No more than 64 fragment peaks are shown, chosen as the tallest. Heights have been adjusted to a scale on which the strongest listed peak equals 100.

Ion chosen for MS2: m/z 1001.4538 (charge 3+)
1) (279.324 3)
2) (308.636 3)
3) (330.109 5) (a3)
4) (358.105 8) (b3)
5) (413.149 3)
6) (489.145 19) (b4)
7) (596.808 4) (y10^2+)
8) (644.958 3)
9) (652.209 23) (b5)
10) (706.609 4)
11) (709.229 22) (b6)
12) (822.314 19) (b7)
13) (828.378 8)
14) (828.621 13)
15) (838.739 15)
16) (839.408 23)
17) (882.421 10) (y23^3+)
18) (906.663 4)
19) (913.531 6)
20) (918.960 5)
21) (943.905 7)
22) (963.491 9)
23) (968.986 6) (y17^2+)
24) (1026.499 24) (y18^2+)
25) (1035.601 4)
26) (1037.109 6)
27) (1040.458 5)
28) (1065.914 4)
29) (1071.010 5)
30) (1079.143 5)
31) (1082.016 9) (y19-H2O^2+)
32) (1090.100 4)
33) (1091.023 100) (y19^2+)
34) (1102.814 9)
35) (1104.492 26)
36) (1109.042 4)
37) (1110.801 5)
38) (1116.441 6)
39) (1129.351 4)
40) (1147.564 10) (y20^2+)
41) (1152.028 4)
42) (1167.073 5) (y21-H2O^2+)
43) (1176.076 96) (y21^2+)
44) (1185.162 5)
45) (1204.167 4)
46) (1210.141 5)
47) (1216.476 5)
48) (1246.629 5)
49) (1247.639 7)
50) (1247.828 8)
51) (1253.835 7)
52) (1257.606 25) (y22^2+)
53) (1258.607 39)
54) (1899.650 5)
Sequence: C[Pyro-carbamidomethyl]DVMYGIEDTQDTVSLTVDGVVFHYR
Confidence: 0.40
Not ruled out: other, 0.60
Precursor neutral mass: 3001.340 Da

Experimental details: Sample from Homo sapiens. The study characterises the regulation and substrates of the secreted protease ADAMTS8 and compares it with ADAMTS1, 4 and 5. Recombinant osteopontin was digested in vitro with purified ADAMTS8 for 2 h or 24 h, and the cleavage products were analysed by LC-MS/MS to map cleavage sites using semi-tryptic peptides. Recorded for this sample: material: recombinant osteopontin in vitro digest; treatment: ADAMTS8 digestion. Peptides were generated by digestion with trypsin. The spectra come from Orbitrap Fusion Lumos, and fragmentation was by CID.